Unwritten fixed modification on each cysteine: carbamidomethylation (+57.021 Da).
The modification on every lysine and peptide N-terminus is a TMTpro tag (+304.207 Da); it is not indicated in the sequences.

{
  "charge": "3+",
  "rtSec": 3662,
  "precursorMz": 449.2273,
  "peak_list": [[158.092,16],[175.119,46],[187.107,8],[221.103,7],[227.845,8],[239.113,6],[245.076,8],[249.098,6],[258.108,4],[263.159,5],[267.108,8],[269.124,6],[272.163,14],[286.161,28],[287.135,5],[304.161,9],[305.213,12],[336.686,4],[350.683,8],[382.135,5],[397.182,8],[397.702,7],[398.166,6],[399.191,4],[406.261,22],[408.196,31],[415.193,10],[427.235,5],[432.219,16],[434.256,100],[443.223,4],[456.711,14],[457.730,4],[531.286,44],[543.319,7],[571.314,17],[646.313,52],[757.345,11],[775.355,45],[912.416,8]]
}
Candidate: EHEDVQER (near certain, 99%)
Modified residues: only the fixed ones
Chemical formula: C49[13C]7H89N15[15N]2O21
Calculated monoisotopic mass: 1344.6594 Da
Precursor error: +0.5 ppm
Explained intensity: 87%
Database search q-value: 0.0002
Protein match: Colorectal mutant cancer protein (MCC, P23508)
Protein positions: 66-73
Taxon: Homo sapiens
Precursor neutral mass: 1344.660 Da
Ions assigned:
434.256	b1
646.313	y5
175.119	y1
775.355	y6
531.286	y4
408.196	b4^2+
286.161	b2^2+
406.261	a1
571.314	b2
158.092	y1-NH3
432.219	y3
456.711	y7^2+
305.213	cleaved tag
757.345	y6-H2O
415.193	y3-NH3
304.161	y2
267.108	internal HE
350.683	b3^2+
912.416	y7
245.076	internal ED
543.319	a2
249.098	internal HE-H2O
239.113	internal HE-CO
382.135	internal HED
287.135	y2-NH3
399.191	b4-H2O^2+
258.108	internal QE
457.730	b5^2+
443.223	prec-H2O^3+

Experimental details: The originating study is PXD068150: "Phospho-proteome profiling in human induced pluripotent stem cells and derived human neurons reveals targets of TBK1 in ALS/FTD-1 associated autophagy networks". The sample comes from Homo sapiens. Sample details: method: TMTpro 18-plex, Orbitrap HCD MS2. Peptides were generated by digestion with trypsin. Frag. method: HCD.